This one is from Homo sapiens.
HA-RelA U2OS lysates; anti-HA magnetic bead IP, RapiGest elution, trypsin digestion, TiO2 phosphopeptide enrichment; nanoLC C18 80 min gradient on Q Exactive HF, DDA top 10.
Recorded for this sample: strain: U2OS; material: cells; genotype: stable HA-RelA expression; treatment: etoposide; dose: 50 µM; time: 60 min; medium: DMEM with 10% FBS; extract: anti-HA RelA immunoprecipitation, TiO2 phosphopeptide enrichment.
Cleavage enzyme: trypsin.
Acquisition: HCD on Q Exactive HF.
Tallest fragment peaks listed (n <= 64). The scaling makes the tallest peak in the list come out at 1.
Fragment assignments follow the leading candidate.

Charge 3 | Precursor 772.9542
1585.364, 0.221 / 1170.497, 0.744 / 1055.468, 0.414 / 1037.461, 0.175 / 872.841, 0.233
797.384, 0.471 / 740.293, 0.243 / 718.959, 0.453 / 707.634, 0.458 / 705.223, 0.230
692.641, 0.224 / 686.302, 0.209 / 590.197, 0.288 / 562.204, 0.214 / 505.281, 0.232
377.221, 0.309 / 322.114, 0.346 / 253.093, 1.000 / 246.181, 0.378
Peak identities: 253.093 b2, 1170.497 y9, 797.384 y6, 1055.468 y8, 246.181 y2, 322.114 b3-H3PO4, 377.221 y3, 590.197 b5, 740.293 prec-H3PO4+++, 505.281 y4, 705.223 b6, 562.204 a5, 1037.461 y8-H2O
Peptide candidates: {"HDS(+79.97)GLDS(+79.97)M(+15.99)KDEEYEQMVK": "secure"}
Mods: phosphorylation on S3, phosphorylation on S7 and oxidation on M8
Backbone bonds with an ion: 9 of 17
Protein match: NF-kappa-B inhibitor alpha (NFKBIA, P25963)
Organism: Homo sapiens
Precursor neutral mass: 2315.841 Da
Order not shown by the fragments: H1-D2, S3-L5, S7-K9, Y13-E14, V17-K18